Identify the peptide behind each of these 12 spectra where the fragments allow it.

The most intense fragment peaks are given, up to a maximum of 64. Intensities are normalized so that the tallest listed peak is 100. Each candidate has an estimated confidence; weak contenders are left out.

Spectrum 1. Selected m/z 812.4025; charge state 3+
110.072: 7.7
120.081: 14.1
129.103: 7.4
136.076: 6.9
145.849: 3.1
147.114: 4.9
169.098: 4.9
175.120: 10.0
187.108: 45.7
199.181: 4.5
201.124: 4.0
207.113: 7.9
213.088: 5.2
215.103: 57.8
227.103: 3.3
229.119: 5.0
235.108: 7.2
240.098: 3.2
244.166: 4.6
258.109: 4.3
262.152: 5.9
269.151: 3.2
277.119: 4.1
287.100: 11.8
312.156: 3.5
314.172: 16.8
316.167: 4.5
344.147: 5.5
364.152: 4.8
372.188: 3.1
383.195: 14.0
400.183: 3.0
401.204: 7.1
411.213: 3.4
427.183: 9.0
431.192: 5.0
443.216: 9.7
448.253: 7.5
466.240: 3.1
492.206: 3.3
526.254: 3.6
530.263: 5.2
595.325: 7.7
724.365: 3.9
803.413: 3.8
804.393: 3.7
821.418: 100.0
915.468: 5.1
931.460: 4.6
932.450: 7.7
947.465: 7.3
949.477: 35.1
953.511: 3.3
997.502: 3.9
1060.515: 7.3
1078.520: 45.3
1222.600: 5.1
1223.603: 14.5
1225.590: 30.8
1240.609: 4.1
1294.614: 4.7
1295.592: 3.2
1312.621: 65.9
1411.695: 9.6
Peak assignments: {"y1 +K": 147.114, "y2 +P": 244.166, "y10": 1240.609, "y16++": 947.465, "b2 +VD": 215.103, "b4 +ID": 443.216, "y1-H2O": 129.103, "y10-H2O": 1222.600, "y10-NH3": 1223.603, "y16-CH4SO++": 915.468, "a2": 187.108, "internal DVP": 312.156, "internal VDV": 314.172, "internal DID": 344.147, "internal DVQG": 400.183, "internal DVPD": 427.183, "internal PDVDV": 526.254, "H immonium": 110.072}
Proposed sequence: VDIDVPDVDVQGPDW(ox)HLKM(ox)PK, speculative, 30%
Neutral mass: 2434.186 Da

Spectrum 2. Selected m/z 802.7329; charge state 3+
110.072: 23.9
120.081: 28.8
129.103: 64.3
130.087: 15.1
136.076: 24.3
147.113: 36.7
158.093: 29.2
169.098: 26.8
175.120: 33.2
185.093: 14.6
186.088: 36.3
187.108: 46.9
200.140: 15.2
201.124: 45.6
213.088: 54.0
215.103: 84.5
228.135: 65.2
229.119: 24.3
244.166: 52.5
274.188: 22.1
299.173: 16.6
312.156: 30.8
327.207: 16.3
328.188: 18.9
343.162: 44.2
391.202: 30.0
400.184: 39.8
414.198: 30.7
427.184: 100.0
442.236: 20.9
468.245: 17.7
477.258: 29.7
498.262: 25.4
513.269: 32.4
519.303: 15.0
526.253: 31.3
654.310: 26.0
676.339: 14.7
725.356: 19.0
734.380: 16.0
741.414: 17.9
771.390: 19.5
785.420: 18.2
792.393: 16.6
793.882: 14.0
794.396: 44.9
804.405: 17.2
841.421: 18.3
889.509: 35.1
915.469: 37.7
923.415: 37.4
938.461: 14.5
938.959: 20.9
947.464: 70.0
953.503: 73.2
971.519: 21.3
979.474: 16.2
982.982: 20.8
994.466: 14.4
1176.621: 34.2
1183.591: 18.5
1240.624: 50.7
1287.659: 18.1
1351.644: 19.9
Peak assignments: {"y1 +K": 147.113, "y2 +P": 244.166, "y3 +M(ox)": 391.202, "y4 +K": 519.303, "y7 +W(ox)HL": 971.519, "y9 +PD": 1183.591, "y10 +G": 1240.624, "y12++ +VQ": 734.380, "y14++ +VD": 841.421, "y16++ +PD": 947.464, "y17++ +A": 982.982, "b2 +VD": 215.103, "b3 +I": 328.188, "b4 +N": 442.236, "b5 +A": 513.269, "b7 +PD": 725.356, "y1-H2O": 129.103, "y1-NH3": 130.087, "y10-CH4SO": 1176.621, "y11-NH3": 1351.644, "y11-NH3++": 676.339, "y16-CH4SO++": 915.469, "y16-H2O++": 938.461, "y16-NH3++": 938.959, "a2": 187.108, "internal INA": 299.173, "internal PDV": 312.156, "internal DIN": 343.162, "internal DVQG": 400.184, "internal DINA": 414.198, "internal PDVD": 427.184, "internal PDVDV": 526.253, "internal PDVDVQ": 654.310, "H immonium": 110.072}
Proposed sequence: VDINAPDVDVQGPDW(ox)HLKM(ox)PK, fair, 65%; alternatively VDINAPDVDVQGPDWH(ox)LKM(ox)PK, speculative, 5%
The site of the modification is ambiguous.
Neutral mass: 2405.177 Da

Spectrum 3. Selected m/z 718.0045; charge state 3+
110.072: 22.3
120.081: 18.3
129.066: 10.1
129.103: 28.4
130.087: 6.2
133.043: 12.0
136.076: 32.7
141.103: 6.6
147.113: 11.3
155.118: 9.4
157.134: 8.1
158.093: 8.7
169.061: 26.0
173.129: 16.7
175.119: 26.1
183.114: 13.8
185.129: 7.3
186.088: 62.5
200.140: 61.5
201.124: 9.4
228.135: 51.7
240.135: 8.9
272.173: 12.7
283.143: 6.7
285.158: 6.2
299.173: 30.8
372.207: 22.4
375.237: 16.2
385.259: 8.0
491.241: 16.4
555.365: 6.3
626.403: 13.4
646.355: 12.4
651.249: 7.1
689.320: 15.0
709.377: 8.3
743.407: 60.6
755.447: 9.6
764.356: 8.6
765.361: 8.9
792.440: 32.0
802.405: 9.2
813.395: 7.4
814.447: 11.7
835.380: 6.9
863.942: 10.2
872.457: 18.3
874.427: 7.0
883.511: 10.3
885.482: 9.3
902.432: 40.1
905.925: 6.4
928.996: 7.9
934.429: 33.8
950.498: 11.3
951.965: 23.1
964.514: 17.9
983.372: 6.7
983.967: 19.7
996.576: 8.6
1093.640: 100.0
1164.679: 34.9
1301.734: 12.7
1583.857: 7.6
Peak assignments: {"y1 +R": 175.119, "y3 +LS": 375.237, "y6 +GVD": 646.355, "y7 +P": 743.407, "y7++": 372.207, "y8 +A": 814.447, "y9 +A": 885.482, "y17++": 905.925, "y18++ +G": 934.429, "y19++ +V": 983.967, "b2 +GQ": 186.088, "b3 +V": 285.158, "y18-CH4SO++": 902.432, "y19-CH4SO++": 951.965, "b2-NH3": 169.061, "a2": 158.093, "internal AAP": 240.135}
Proposed sequence: GQVGGEINVEM(ox)DAAPGVDLSR + a sodium ion in place of a proton (+21.982 Da) (site open), tentative, 40%
Neutral mass: 2150.992 Da

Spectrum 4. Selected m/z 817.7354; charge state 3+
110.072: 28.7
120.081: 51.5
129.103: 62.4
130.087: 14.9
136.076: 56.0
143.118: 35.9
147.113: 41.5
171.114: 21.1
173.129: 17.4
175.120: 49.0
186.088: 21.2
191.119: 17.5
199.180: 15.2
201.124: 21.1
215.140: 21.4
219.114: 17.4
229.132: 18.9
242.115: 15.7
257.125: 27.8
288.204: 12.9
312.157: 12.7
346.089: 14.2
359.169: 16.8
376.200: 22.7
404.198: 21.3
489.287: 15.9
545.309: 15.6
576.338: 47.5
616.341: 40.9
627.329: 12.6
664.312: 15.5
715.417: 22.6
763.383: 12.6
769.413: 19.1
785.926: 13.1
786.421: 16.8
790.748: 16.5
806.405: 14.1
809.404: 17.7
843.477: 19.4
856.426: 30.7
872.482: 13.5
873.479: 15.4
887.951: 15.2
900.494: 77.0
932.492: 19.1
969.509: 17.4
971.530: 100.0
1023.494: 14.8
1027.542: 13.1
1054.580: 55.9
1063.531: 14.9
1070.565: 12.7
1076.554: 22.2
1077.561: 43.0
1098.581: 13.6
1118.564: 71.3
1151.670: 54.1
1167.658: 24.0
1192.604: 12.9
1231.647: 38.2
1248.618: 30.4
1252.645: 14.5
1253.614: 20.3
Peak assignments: {"y1 +K": 147.113, "y7": 856.426, "y8 +I": 969.509, "y9 +T": 1070.565, "b2 +AV": 171.114, "b7": 763.383, "b9 +PY": 1023.494, "y1-H2O": 129.103, "y1-NH3": 130.087, "a2": 143.118, "F immonium": 120.081, "Y immonium": 136.076}
Proposed sequence: AVTGYRDPYTEQTISLFQAM(diox)K, speculative, 35%
Neutral mass: 2450.184 Da

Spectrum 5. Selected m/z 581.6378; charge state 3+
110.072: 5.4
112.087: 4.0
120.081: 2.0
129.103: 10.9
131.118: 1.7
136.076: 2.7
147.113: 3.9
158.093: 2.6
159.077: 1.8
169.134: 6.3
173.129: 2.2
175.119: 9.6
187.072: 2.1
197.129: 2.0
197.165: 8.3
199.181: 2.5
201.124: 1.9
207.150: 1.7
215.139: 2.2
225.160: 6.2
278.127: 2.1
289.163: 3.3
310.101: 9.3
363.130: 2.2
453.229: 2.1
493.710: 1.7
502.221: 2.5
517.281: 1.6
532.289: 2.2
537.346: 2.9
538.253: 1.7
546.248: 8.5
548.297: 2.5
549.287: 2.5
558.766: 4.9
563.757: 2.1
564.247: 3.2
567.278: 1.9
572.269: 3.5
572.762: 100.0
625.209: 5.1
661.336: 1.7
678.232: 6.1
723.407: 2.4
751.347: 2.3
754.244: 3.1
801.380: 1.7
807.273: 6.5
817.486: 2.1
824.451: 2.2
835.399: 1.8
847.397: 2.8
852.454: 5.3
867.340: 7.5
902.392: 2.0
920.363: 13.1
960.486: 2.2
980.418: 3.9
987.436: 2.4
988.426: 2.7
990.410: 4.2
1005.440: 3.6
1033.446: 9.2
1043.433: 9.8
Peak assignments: none made
Proposed sequence: not identified
Neutral mass: 1741.892 Da

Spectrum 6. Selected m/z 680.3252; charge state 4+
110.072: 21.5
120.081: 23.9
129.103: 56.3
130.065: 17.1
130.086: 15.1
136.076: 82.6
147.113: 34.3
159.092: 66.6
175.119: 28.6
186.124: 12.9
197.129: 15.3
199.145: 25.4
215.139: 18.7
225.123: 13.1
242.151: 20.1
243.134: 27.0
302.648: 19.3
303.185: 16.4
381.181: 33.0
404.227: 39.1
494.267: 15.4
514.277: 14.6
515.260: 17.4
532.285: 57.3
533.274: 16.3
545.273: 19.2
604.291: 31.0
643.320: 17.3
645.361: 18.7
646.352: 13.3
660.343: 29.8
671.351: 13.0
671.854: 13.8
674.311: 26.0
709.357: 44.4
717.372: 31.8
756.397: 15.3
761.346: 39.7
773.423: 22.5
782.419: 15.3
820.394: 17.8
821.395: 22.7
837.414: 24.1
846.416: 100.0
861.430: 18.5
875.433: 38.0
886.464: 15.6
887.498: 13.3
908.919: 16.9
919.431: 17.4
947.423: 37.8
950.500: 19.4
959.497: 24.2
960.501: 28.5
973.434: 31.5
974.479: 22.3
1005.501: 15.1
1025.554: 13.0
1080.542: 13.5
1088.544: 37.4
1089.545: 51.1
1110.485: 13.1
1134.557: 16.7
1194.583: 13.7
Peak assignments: {"y1 +R": 175.119, "y4 +TAG": 404.227, "y5 +Q": 532.285, "y6 +Q": 660.343, "y7 +L": 773.423, "y10 +YEE": 1194.583, "b5": 545.273, "b6 +E": 674.311, "b7 +S": 761.346, "b7++": 381.181, "b8 +W": 947.423, "b9 +Y": 1110.485, "b14++": 908.919, "b15++ +E": 973.434, "y5-H2O": 514.277, "y5-NH3": 515.260, "y6-NH3": 643.320, "y7-NH3": 756.397, "a8": 919.431, "Y immonium": 136.076, "W immonium": 159.092}
Proposed sequence: SRTEAESWYQTK(cam)YEELQQTAGR, tentative, 55%; alternatively SRTEAESWYQTKYEE(cam)LQQTAGR, speculative, 10%
The site of the modification is ambiguous.
Neutral mass: 2717.272 Da

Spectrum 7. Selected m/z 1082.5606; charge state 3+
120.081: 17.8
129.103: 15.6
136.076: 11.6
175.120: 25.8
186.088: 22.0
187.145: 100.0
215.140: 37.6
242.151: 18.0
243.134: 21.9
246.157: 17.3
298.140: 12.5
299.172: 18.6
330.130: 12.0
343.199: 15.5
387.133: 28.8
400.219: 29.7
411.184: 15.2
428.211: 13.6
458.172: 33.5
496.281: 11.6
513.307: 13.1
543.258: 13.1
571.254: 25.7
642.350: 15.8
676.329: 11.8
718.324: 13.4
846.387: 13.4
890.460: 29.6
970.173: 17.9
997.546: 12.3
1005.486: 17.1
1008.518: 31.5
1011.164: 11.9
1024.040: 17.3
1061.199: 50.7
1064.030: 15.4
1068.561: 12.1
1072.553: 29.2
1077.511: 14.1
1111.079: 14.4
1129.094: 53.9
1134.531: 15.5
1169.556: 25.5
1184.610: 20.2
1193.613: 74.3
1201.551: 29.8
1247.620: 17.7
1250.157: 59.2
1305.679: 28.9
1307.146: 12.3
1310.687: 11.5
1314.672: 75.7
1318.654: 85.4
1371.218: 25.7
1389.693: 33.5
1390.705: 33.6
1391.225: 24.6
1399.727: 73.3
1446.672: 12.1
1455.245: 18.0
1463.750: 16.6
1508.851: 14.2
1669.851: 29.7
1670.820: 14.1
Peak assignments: none made
Proposed sequence: no confident match
Neutral mass: 3244.660 Da

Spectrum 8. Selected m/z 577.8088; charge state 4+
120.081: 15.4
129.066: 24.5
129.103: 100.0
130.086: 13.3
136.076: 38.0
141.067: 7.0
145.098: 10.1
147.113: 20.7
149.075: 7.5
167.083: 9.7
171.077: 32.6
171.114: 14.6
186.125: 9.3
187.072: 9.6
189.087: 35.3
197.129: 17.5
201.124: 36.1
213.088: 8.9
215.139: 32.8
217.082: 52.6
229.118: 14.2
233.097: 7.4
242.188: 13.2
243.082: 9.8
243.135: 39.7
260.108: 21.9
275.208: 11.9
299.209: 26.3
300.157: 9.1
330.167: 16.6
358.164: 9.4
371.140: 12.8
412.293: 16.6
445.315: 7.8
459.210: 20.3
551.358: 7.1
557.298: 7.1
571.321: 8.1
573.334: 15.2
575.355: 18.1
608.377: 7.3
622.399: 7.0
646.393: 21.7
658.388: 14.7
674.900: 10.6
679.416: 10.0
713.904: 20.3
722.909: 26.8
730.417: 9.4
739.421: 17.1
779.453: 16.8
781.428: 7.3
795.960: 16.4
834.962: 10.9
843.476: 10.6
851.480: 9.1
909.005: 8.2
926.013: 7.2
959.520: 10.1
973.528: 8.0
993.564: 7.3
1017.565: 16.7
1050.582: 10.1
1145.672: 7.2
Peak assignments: {"y1 +K": 147.113, "y3 +LK(cam)": 445.315, "y4 +Y": 608.377, "y5 +A": 679.416, "y8 +EEL": 1050.582, "y10++ +LK": 646.393, "y11++ +G": 674.900, "y12++ +E": 739.421, "y13++ +I": 795.960, "b2 +TD": 217.082, "b3 +L": 330.167, "b4 +E": 459.210, "y1-H2O": 129.103, "y1-NH3": 130.086, "y12-H2O++": 730.417, "y14-NH3++": 851.480, "a2": 189.087, "internal GLK": 299.209, "internal IEG": 300.157, "internal DLE": 358.164, "Y immonium": 136.076}
Proposed sequence: TDLEMQIEGLKEELAYLK(cam)K, speculative, 35%; alternatively TDLEMQIEGLK(cam)EELAYLKK, speculative, 35%
The site of the modification is ambiguous.
Neutral mass: 2307.206 Da

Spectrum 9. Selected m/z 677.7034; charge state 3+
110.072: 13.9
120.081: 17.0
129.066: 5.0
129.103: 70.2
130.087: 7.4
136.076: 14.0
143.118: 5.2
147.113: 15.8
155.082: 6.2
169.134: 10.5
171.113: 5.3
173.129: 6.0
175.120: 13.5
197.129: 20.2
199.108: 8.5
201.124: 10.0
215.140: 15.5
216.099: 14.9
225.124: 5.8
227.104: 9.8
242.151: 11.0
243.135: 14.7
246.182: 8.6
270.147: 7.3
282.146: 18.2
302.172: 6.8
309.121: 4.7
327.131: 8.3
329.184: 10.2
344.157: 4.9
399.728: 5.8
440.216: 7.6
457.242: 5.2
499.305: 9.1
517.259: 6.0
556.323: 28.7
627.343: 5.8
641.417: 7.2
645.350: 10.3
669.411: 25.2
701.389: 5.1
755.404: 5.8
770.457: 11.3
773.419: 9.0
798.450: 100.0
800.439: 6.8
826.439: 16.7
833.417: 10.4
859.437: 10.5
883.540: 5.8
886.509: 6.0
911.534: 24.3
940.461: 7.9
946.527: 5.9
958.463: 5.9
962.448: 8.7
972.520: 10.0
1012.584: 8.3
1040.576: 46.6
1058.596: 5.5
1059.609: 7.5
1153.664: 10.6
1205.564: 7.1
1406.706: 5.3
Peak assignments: {"y1 +K": 147.113, "b4": 499.305, "b5 +G": 556.323, "b6 +L": 669.411, "b7 +E": 798.450, "b7++": 399.728, "b8 +I": 911.534, "b9 +E": 1040.576, "b10 +L": 1153.664, "y1-H2O": 129.103, "y1-NH3": 130.087, "a7": 770.457, "a8": 883.540, "a9": 1012.584, "internal LQS": 329.184, "internal QSQ": 344.157, "internal LQSQ": 457.242}
Proposed sequence: RTLQGLEIELQSQLSM(cam)K, speculative, 35%; alternatively RTIQGLEIELQSQLSM(cam)K, speculative, 35%
Mass alone cannot separate the I and L versions.
Neutral mass: 2030.088 Da

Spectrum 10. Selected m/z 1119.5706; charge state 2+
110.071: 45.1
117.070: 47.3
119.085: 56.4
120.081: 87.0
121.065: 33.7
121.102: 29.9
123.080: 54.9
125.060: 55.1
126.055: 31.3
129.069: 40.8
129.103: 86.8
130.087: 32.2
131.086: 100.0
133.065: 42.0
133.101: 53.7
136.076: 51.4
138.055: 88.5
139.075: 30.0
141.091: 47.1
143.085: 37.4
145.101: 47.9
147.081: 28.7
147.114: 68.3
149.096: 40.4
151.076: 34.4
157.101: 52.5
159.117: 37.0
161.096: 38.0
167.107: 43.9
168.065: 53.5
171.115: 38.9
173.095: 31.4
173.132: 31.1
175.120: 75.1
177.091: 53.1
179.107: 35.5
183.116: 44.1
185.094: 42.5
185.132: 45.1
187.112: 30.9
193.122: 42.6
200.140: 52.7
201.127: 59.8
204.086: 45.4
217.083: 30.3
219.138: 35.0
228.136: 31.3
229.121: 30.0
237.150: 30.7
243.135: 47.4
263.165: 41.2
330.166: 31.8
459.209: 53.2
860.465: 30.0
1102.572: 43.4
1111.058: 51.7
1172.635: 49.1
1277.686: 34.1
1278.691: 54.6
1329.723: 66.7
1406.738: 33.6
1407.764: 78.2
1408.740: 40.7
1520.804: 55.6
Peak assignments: {"y1 +K": 147.114, "y11": 1278.691, "y12 +E": 1407.764, "y13 +I": 1520.804, "b2 +TD": 217.083, "b3 +L": 330.166, "b4 +E": 459.209, "y1-H2O": 129.103, "y1-NH3": 130.087, "precursor-NH3++": 1111.058, "Y immonium": 136.076}
Proposed sequence: TDLEMQIEGLN(deam)EELAYLKK, tentative, 40%
Neutral mass: 2237.127 Da

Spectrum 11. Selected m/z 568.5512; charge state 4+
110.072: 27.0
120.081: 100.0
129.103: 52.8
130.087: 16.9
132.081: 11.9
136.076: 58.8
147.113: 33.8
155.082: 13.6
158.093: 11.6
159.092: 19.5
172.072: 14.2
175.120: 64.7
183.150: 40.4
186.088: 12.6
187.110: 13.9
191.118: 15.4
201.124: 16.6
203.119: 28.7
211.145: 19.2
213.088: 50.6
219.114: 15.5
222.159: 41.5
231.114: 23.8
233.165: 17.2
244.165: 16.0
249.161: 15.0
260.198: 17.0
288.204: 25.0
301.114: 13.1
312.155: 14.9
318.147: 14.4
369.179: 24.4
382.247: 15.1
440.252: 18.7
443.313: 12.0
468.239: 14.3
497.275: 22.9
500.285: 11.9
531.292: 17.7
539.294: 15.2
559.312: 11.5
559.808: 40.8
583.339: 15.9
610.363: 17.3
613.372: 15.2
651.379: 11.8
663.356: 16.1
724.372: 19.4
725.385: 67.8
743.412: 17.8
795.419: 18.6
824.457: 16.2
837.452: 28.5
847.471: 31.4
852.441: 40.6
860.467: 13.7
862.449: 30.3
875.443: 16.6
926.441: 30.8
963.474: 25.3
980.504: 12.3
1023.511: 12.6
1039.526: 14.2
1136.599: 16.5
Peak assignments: {"y1 +K": 147.113, "y2 +L": 260.198, "y4 +WH": 583.339, "y6 +PD": 795.419, "y7 +G": 852.441, "y8 +Q": 980.504, "y18++": 1023.511, "y19+++ +K": 725.385, "b4": 440.252, "y1-H2O": 129.103, "y1-NH3": 130.087, "y8-NH3": 963.474, "b8-NH3": 847.471, "internal DVP": 312.155, "H immonium": 110.072, "W immonium": 159.092}
Proposed sequence: PKVDIDVPDVNVQGPDWHLK, good, 90%
Elemental formula: C103H159N27O31; Error: +2.7 ppm; Neutral mass: 2270.176 Da

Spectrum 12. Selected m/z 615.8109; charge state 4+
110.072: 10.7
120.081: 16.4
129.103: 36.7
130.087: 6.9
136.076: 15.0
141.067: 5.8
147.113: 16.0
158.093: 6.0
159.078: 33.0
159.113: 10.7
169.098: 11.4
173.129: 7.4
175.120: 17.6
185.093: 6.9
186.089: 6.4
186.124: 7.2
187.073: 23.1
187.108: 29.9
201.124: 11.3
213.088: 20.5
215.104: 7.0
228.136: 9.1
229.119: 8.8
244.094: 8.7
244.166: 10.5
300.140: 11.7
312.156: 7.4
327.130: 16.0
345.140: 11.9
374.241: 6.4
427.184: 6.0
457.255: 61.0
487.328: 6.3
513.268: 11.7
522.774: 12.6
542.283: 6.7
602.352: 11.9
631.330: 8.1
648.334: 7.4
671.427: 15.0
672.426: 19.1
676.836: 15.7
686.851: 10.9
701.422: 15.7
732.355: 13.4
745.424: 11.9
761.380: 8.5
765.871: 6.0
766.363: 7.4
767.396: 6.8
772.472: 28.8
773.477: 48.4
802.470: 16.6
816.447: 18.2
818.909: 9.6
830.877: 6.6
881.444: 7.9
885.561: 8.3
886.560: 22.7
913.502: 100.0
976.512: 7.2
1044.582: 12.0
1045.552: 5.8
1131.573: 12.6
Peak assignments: {"y1 +K": 147.113, "y3 +NL": 374.241, "y4 +L": 487.328, "y4++": 244.166, "y5 +D": 602.352, "y6 +V": 701.422, "y7 +D": 816.447, "y8 +P": 913.502, "y8++": 457.255, "y9++ +M": 522.774, "y10 +S": 1131.573, "y1-H2O": 129.103, "y1-NH3": 130.087, "internal PDV": 312.156, "internal PDVD": 427.184, "H immonium": 110.072, "F immonium": 120.081}
Proposed sequence: MPEM(ox)HFKAPKISMPDVDLNLK picked at isotope +3, tentative, 40%; alternatively M(ox)PEMHFKAPKISMPDVDLNLK picked at isotope +3, tentative, 40%
The site of the modification is ambiguous.
Neutral mass: 2459.214 Da (M+3 peak)

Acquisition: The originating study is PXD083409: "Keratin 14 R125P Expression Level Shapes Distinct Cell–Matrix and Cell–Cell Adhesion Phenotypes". This one is from Homo sapiens. Sample conditions: material: integrin adhesion complexes from keratinocytes; time: 72 h culture; extract: DTBP-crosslinked integrin adhesion complex isolation, in-gel trypsin digestion. The peptides result from digestion with trypsin. Measured on Q Exactive HF.